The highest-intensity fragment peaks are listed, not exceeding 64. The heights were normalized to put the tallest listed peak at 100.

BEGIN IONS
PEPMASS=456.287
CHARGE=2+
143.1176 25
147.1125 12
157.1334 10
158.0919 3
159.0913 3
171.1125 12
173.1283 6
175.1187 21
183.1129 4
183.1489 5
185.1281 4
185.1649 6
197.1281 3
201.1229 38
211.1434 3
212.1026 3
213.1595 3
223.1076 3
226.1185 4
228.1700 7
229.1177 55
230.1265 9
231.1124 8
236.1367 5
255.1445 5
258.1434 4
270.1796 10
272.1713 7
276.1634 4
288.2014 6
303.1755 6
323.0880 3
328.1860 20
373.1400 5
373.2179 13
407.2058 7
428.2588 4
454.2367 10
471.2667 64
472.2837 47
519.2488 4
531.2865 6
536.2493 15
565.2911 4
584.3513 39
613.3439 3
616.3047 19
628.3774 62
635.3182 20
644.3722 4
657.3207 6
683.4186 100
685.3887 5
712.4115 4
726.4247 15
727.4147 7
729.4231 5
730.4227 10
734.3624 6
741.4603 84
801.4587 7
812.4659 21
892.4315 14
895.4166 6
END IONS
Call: AVIK(+27.99)VTPR (prob. 90%)
Chemical formula: C41H74N12O11
Intensity explained: 31%
Cleavages seen: 6 of 7
Species: Homo sapiens
Residues whose order the peaks leave open: A1-V2
Peak annotations: 143.1176 [a2+], 158.0919 [y1-NH3+], 171.1125 [b2+], 175.1187 [y1+], 255.1445 [y2-NH3+], 270.1796 [b5++], 272.1713 [y2+], 373.2179 [y3+], 472.2837 [y4+], 628.3774 [y5+], 741.4603 [y6+]

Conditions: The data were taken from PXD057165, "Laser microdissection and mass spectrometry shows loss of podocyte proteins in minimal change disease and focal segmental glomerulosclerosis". The sample was obtained from Homo sapiens. Sample details: material: kidney glomeruli (laser-microdissected, FFPE biopsy); clinical group: membranous nephropathy. Peptides were generated by digestion with trypsin. Data acquired on Q Exactive.